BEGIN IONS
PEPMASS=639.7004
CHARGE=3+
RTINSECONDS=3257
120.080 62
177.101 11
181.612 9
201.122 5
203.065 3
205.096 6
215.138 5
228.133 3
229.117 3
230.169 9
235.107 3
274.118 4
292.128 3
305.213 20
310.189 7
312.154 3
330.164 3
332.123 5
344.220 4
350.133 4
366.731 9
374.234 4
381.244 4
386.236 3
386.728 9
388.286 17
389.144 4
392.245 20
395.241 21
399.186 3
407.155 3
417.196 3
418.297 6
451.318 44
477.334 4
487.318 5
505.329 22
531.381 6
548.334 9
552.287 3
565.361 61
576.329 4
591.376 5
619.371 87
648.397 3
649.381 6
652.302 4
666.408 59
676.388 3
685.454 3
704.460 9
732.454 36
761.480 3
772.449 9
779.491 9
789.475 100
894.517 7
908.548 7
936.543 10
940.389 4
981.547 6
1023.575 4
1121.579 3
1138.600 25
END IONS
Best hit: [TMTpro]-SINLGFSDLTNK[TMTpro]
Est. probability: 0.99
Elemental formula: C73[13C]14H143N17[15N]4O26
Precursor mass error: -3.7 ppm
Share of listed intensity explained: 84%
Bond coverage: 11 of 11
Species: Homo sapiens
Observed mass: 1916.079 Da
Termini: one end was not made by the enzyme
Peak identities: imm. F (120.080), internal-GF-CO (177.101), internal-DL-CO (201.122), internal-SD (203.065), internal-GF (205.096), internal-LT (215.138), internal-IN (228.133), internal-DL (229.117), internal-FS (235.107), internal-GFS-H2O (274.118), internal-GFS (292.128), cleaved tag (305.213), internal-DLT-H2O (312.154), internal-DLT (330.164), internal-FSD-H2O (332.123), internal-FSD (350.133), y4-H2O++ (381.244), b1 (392.245), internal-GFSD (407.155), internal-SDLT (417.196), y1 (451.318), a2 (477.334), b2-H2O (487.318), b2 (505.329), y2-NH3 (548.334), y2 (565.361), a3 (591.376), b3 (619.371), y3-H2O (648.397), y3-NH3 (649.381), y3 (666.408), a4 (704.460), b4 (732.454), y4-H2O (761.480), b5-NH3 (772.449), y4 (779.491), b5 (789.475), y5 (894.517), a6 (908.548), b6 (936.543), y6 (981.547), b7 (1023.575), b8-NH3 (1121.579), b8 (1138.600)

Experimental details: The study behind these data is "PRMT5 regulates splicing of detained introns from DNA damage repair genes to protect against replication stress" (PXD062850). organism=Homo sapiens. Recorded for this sample: material: Merkel cell carcinoma cells. Proteins were cut into peptides with trypsin. The mass spectrometer used was Orbitrap Eclipse, with HCD as the fragmentation method.